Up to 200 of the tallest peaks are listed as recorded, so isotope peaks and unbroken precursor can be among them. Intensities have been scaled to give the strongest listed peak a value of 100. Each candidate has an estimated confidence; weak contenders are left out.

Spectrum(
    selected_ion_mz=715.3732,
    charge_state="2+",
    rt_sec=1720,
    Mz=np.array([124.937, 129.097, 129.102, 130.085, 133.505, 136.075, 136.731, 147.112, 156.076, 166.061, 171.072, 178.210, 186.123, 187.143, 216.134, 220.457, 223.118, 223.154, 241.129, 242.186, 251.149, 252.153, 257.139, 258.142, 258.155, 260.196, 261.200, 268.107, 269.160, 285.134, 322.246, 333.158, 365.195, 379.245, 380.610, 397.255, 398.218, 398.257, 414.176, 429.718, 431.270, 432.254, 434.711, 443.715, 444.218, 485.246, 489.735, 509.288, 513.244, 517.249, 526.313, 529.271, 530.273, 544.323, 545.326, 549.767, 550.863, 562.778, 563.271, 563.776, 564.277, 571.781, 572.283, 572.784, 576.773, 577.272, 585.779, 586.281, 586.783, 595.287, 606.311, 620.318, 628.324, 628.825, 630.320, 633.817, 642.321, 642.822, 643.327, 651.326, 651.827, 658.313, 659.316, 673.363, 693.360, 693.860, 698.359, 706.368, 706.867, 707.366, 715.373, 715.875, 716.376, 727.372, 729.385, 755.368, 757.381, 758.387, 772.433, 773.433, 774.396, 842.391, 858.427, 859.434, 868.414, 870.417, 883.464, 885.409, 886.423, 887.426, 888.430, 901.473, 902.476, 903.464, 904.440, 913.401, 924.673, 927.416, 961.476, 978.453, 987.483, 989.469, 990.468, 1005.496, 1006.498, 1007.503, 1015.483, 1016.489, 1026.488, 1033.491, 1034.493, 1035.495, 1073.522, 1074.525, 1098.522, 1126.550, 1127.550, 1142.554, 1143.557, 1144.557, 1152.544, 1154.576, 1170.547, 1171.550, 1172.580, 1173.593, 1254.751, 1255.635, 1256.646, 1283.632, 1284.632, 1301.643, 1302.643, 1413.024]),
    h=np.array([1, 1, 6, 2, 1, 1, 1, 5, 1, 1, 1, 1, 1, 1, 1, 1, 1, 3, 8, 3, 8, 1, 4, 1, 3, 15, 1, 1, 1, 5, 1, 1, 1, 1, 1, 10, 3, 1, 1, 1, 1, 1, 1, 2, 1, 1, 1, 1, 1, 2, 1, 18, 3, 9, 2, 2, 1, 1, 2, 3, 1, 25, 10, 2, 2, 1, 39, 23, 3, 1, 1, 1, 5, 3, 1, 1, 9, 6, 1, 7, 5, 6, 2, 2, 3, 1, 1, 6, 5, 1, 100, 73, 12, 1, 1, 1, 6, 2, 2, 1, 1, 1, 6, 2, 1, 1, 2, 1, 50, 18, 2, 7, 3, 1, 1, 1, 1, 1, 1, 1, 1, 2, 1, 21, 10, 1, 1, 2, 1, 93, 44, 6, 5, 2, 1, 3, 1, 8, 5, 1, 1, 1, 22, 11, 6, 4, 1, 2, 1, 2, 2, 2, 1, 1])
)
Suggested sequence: TRVGDEVEFHLK - high, 99%
PTMs: none
Elemental formula: C63H100N18O20
Monoisotopic mass: 1428.7361 Da
Matched intensity: 87%
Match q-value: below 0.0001
From protein: Copper-containing nitrite reductase (Fjoh_2418, A5FH74)
Protein positions: 99-110
Organism: Flavobacterium johnsoniae
Residues whose order the peaks leave open: T1-R2, G4-D5
Assigned peaks: [(129.102, "y1-H2O"), (130.085, "y1-NH3"), (147.112, "y1"), (223.154, "internal HL-CO"), (241.129, "b2-NH3"), (242.186, "y2-H2O"), (251.149, "internal HL"), (252.153, "internal HL isotope"), (257.139, "internal FH-CO"), (258.142, "internal FH-CO isotope"), (258.155, "b2"), (260.196, "y2"), (261.200, "y2 isotope"), (285.134, "internal FH"), (379.245, "y3-H2O"), (397.255, "y3"), (398.218, "internal FHL"), (398.257, "y3 isotope"), (414.176, "internal EFH"), (434.711, "b8-H2O 2+"), (443.715, "b8 2+"), (444.218, "b8 2+ isotope"), (513.244, "internal VEFH"), (517.249, "b9 2+"), (526.313, "y4-H2O"), (529.271, "b5"), (530.273, "b5 isotope"), (544.323, "y4"), (545.326, "y4 isotope"), (576.773, "b10-H2O 2+"), (577.272, "b10-H2O 2+ isotope"), (585.779, "b10 2+"), (586.281, "b10 2+ isotope"), (586.783, "b10 2+ 2nd isotope"), (630.320, "a6"), (642.321, "b11 2+"), (642.822, "b11 2+ isotope"), (643.327, "b11 2+ 2nd isotope"), (658.313, "b6"), (659.316, "b6 isotope"), (673.363, "y5"), (706.368, "prec-H2O 2+"), (706.867, "prec-H2O 2+ isotope"), (707.366, "prec-H2O 2+ 2nd isotope"), (715.373, "prec 2+"), (715.875, "prec 2+ isotope"), (716.376, "prec 2+ 2nd isotope"), (729.385, "a7"), (757.381, "b7"), (758.387, "b7 isotope"), (772.433, "y6"), (773.433, "y6 isotope"), (858.427, "a8"), (859.434, "a8 isotope"), (868.414, "b8-H2O"), (883.464, "y7-H2O"), (886.423, "b8"), (887.426, "b8 isotope"), (888.430, "b8 2nd isotope"), (901.473, "y7"), (902.476, "y7 isotope"), (1005.496, "a9"), (1006.498, "a9 isotope"), (1007.503, "a9 2nd isotope"), (1015.483, "b9-H2O"), (1033.491, "b9"), (1034.493, "b9 isotope"), (1035.495, "b9 2nd isotope"), (1073.522, "y9"), (1074.525, "y9 isotope"), (1142.554, "a10"), (1143.557, "a10 isotope"), (1144.557, "a10 2nd isotope"), (1152.544, "b10-H2O"), (1154.576, "y10-H2O"), (1170.547, "b10"), (1171.550, "b10 isotope"), (1172.580, "y10"), (1173.593, "y10 isotope"), (1255.635, "a11"), (1256.646, "a11 isotope"), (1283.632, "b11"), (1284.632, "b11 isotope")]

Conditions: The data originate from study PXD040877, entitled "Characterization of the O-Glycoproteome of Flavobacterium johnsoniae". Taxonomy: Flavobacterium johnsoniae UW101. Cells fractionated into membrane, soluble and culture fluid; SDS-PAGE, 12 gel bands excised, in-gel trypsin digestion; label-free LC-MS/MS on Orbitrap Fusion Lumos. The digesting enzyme was trypsin. Spectra were acquired on Orbitrap Fusion Lumos.